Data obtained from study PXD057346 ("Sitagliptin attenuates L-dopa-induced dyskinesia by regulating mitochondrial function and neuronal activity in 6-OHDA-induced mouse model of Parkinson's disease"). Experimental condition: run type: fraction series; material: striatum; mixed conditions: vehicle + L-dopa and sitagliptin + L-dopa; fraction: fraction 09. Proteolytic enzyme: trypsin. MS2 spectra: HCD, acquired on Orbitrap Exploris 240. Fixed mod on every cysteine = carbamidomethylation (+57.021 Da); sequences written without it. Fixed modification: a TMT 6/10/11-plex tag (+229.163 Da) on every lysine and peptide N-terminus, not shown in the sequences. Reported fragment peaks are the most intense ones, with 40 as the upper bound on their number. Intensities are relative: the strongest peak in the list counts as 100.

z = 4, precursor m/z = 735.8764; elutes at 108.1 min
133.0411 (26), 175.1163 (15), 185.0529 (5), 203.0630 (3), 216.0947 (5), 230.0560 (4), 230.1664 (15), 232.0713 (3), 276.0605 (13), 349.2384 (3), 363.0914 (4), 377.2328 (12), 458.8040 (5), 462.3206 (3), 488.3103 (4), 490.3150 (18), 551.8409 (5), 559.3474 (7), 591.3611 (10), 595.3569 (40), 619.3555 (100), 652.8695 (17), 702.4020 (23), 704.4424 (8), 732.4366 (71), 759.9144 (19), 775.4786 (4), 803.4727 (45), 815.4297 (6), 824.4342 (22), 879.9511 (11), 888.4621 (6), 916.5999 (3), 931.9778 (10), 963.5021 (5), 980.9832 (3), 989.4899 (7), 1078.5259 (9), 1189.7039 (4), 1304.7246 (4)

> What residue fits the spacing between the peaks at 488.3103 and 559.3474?
The gap equals 71.0371 and corresponds to alanine (A), which has a residue mass of 71.0371.

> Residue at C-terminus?
Arginine, symbol R.

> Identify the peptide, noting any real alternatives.
FLELACDSQEDVDSWKASLLR (0.99)

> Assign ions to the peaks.
133.0411: C(cam) immonium | 175.1163: y1 | 185.0529: internal DS-H2O | 203.0630: internal DS | 216.0947: internal SQ | 230.1664: tag ion | 232.0713: internal AC | 276.0605: internal CD | 349.2384: a1 | 363.0914: internal CDS | 377.2328: b1 | 458.8040: y6²⁺ | 462.3206: a2 | 488.3103: y4 | 490.3150: b2 | 551.8409: y7²⁺ | 559.3474: y5 | 591.3611: a3 | 595.3569: y8²⁺ | 619.3555: b3 | 652.8695: y9²⁺ | 702.4020: y10²⁺ | 704.4424: a4 | 732.4366: b4 | 759.9144: y11²⁺ | 775.4786: a5 | 803.4727: b5 | 815.4297: y12-H2O²⁺ | 824.4342: y12²⁺ | 879.9511: y13-NH3²⁺ | 888.4621: y13²⁺ | 916.5999: y6 | 931.9778: y14²⁺ | 963.5021: b6 | 980.9832: y15-NH3²⁺ | 989.4899: y15²⁺ | 1078.5259: b7 | 1189.7039: y8 | 1304.7246: y9

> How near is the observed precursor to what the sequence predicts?
The expected m/z is 735.8849, making the error -11.5 ppm.